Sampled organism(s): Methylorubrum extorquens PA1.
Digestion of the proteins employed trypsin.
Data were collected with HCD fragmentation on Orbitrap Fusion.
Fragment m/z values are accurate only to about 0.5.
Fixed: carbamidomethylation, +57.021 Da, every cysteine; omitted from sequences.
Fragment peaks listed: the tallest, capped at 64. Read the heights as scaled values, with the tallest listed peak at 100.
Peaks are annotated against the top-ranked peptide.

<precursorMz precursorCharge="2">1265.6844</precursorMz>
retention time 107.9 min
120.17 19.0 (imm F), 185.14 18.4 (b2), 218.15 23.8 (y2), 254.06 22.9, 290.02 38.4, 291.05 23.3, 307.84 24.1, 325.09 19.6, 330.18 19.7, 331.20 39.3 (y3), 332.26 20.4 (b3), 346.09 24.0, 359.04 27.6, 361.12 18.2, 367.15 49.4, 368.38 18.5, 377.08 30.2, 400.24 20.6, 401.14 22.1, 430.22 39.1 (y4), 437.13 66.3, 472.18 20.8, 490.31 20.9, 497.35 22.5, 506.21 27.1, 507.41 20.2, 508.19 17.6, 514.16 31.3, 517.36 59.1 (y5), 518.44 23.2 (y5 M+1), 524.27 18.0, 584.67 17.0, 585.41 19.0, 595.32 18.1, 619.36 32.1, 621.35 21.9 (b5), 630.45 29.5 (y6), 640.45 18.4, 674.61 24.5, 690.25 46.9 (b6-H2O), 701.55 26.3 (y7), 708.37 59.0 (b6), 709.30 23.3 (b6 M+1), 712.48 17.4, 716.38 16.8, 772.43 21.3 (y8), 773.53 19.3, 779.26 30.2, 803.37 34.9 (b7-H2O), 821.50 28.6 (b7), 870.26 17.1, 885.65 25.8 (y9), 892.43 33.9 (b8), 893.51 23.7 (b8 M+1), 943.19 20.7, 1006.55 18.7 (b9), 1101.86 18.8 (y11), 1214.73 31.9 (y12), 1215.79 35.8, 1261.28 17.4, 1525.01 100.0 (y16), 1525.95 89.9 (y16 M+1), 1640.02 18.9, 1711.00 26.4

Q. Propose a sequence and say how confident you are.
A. AIFCESIANPGGVITDIAALSVIAK - high

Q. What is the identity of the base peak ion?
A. What appears at m/z 1525.01 is y16, namely the last 16 residues (PGGVITDIAALSVIAK), charge 1+.

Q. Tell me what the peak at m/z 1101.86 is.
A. Assignment for m/z 1101.86: y11, i.e. the last 11 residues (TDIAALSVIAK), charge 1+.

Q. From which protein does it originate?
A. O-acetylhomoserine aminocarboxypropyltransferase (KEC54_14375, A0AAX3W9S2), residues 151 to 175.

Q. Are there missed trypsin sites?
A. None.